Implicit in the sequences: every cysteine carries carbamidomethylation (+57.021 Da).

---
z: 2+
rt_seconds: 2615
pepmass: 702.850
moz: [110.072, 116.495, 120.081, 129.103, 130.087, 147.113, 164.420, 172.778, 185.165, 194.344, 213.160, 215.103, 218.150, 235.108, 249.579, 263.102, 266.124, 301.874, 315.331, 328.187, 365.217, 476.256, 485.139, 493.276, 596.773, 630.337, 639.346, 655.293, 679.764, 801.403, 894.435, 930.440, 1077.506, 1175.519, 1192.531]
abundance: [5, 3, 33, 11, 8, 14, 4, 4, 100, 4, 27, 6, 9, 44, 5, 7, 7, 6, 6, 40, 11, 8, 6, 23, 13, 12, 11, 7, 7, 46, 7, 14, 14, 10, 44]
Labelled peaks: 110.072: Imm-H | 120.081: Imm-F | 129.103: y1-H2O | 130.087: y1-NH3 | 147.113: y1 | 185.165: a2 | 213.160: b2 | 215.103: int(VD) | 218.150: y2 | 235.108: int(DF-CO) | 263.102: int(DF) | 266.124: int(HQ) | 328.187: b3 | 365.217: y3 | 476.256: y4-NH3 | 493.276: y4 | 596.773: y10 2+ | 630.337: y5 | 801.403: y7 | 930.440: y8 | 1077.506: y9 | 1175.519: y10-NH3 | 1192.531: y10
Likeliest peptide: LVDFEGNHQFAK
Match confidence: 99%
Residues whose order the peaks leave open: L1-V2, G6-N7

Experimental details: Sample origin: Homo sapiens. Spectra were acquired by HCD fragmentation.